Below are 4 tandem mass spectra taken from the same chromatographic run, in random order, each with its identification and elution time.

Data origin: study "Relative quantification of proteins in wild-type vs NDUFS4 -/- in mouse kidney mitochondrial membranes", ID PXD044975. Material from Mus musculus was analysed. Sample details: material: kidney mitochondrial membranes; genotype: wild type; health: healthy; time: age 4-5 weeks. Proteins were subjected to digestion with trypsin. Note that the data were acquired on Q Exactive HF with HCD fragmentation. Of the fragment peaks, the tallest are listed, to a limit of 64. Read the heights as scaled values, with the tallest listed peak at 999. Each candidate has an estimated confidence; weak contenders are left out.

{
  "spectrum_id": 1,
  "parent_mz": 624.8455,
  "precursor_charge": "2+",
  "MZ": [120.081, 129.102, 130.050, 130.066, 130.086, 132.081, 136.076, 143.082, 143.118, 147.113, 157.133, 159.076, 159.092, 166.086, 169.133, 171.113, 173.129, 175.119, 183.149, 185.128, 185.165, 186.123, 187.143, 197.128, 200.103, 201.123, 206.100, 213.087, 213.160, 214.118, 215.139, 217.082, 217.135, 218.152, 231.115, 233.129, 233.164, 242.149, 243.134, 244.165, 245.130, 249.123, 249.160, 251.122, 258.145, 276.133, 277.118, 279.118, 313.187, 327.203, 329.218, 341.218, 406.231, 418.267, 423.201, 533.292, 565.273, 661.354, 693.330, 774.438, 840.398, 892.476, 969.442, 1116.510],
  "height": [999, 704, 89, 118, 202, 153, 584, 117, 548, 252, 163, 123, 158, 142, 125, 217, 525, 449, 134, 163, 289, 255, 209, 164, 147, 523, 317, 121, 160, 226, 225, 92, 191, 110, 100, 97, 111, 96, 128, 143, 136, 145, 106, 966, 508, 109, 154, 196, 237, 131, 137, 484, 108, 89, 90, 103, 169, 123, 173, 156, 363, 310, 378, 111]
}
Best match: SLGVPFLETSAK
ID confidence: 0.99
Close rivals: none in contention
Labelled peaks: {"120.08": "imm F", "129.10": "y1-H2O", "173.13": "a2", "201.12": "b2", "258.15": "b3", "892.48": "y8", "147.11": "y1", "130.09": "y1-NH3", "218.15": "y2", "406.23": "y4"}
RT: 46.4 min

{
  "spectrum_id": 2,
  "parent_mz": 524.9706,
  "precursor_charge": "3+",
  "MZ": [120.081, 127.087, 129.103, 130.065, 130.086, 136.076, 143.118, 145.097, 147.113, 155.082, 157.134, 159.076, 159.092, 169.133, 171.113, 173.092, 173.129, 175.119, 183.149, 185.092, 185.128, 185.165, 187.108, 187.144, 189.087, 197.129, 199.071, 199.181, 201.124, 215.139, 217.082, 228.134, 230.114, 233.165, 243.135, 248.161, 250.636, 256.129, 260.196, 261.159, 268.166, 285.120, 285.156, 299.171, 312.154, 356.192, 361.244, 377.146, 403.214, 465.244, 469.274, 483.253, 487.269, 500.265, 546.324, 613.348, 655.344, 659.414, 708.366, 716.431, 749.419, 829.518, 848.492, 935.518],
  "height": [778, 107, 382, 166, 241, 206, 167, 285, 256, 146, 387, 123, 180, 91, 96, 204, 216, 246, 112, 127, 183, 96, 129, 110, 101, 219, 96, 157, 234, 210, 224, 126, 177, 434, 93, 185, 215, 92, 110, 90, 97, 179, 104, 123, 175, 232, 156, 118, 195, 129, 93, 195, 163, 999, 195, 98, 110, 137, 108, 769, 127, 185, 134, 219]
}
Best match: ATTGAVATALGLNALTK
ID confidence: 0.99
Close rivals: none in contention
Labelled peaks: {"716.43": "y7", "129.10": "y1-H2O", "145.10": "a2", "147.11": "y1", "130.09": "y1-NH3", "356.19": "internal GLNA", "173.09": "b2", "546.32": "y5", "483.25": "b6-H2O", "829.52": "y8", "248.16": "y2", "230.11": "internal TGA", "361.24": "y3", "155.08": "b2-H2O", "659.41": "y6", "228.13": "internal GAV", "299.17": "internal LNA", "655.34": "b8-H2O", "285.16": "internal GLN", "256.13": "b3-H2O"}
RT: 48.0 min

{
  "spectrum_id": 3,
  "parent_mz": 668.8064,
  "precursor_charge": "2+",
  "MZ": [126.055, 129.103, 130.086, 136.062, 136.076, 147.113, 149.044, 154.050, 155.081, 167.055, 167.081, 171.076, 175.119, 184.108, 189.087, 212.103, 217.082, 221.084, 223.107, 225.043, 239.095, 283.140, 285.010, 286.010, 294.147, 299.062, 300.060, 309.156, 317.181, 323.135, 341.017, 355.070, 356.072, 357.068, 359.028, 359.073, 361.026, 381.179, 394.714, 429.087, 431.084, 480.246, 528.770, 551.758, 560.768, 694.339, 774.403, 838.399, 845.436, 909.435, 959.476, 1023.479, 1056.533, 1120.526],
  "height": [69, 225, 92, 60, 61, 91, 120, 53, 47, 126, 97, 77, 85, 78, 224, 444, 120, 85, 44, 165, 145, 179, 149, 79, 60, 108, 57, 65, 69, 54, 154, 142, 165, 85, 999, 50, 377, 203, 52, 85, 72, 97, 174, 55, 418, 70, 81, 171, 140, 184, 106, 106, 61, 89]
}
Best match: SEPNAGSDVVSM(+15.99)K
ID confidence: 0.99
Close rivals: none in contention
Labelled peaks: {"560.77": "y11^2", "129.10": "y1-H2O", "189.09": "a2", "381.18": "y3", "909.44": "y9", "283.14": "internal PNA", "528.77": "y11-CH4SO^2", "838.40": "y8", "845.44": "y9-CH4SO", "217.08": "b2", "1023.48": "y10", "959.48": "y10-CH4SO", "480.25": "y4", "130.09": "y1-NH3", "147.11": "y1", "1120.53": "y11", "774.40": "y8-CH4SO", "694.34": "y6", "317.18": "y3-CH4SO", "1056.53": "y11-CH4SO", "294.15": "y2", "551.76": "y11-H2O^2"}
RT: 16.4 min

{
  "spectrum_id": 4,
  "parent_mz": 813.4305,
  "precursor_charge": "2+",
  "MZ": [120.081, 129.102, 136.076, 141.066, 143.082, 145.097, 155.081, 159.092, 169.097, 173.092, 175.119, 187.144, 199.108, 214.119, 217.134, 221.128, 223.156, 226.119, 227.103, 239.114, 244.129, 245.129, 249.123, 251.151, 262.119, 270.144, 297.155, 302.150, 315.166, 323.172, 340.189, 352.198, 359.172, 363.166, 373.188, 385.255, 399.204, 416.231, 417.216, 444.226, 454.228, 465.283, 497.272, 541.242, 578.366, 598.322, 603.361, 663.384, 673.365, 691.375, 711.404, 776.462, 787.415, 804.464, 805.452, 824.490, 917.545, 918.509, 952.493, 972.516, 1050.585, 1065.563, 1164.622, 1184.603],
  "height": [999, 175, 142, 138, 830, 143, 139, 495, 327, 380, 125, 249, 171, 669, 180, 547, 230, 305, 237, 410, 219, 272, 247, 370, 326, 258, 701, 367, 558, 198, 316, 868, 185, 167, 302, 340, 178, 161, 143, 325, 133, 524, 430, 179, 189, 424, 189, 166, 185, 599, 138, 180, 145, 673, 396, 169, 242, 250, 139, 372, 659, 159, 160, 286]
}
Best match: AAATFNPELITHILD
ID confidence: 0.99
Close rivals: none in contention
Labelled peaks: {"120.08": "imm F", "352.20": "internal ITH", "143.08": "b2", "297.16": "b4-H2O", "214.12": "b3", "1050.59": "y9", "691.38": "internal PELITH", "315.17": "b4", "465.28": "internal LITH", "497.27": "y4", "598.32": "y5", "444.23": "b5-H2O", "340.19": "internal PEL", "226.12": "internal AAT-H2O", "244.13": "internal AAT", "359.17": "internal FNP", "824.49": "y7", "363.17": "internal TFN", "1164.62": "y10", "711.40": "y6", "454.23": "internal NPEL"}
RT: 60.6 min